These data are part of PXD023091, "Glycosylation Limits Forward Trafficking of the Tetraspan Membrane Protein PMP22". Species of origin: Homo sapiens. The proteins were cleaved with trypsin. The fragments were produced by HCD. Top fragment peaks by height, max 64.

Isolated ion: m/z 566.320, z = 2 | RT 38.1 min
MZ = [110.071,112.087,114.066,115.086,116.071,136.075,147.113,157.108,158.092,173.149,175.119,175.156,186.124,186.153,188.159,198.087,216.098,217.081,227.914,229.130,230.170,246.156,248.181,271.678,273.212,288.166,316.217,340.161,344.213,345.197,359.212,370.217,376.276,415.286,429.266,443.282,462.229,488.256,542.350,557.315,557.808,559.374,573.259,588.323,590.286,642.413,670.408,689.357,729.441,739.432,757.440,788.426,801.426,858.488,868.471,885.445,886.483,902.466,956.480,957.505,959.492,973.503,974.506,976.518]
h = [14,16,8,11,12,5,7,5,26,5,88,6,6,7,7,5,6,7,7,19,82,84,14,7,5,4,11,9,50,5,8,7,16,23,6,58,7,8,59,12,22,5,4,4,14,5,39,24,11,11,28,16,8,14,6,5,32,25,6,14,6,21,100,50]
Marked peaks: 175.119 -> y1+; 246.156 -> y2+; 462.229 -> y4+; 590.286 -> y5+; 689.357 -> y6+; 788.426 -> y7+; 344.213 -> b1+; 443.282 -> b2+; 542.350 -> b3+; 670.408 -> b4+; 757.440 -> b5+; 886.483 -> b6+; 157.108 -> y1-H2O+; 158.092 -> y1-NH3+; 229.130 -> y2-NH3+; 573.259 -> y5-NH3+; 739.432 -> b5-H2O+; 868.471 -> b6-H2O+; 316.217 -> a1+; 415.286 -> a2+; 642.413 -> a4+; 729.441 -> a5+; 858.488 -> a6+; 557.315 -> precursor-H2O++; 557.808 -> precursor-NH3++; 198.087 -> int. QS-H2O; 216.098 -> int. QS; 217.081 -> int. SE; 112.087 -> immonium R-NH3; 230.170 -> cleaved tag
Possible peptides: {"(tmt)-NVVQSEAR": "99%"}
Formula: C44[13C]4H83N14[15N]O16
Theoretical neutral mass: 1130.6247 Da
Cleavages seen: 7 of 7
Taxon: Homo sapiens
Observed mass: 1130.625 Da
Stretches of unproven order: none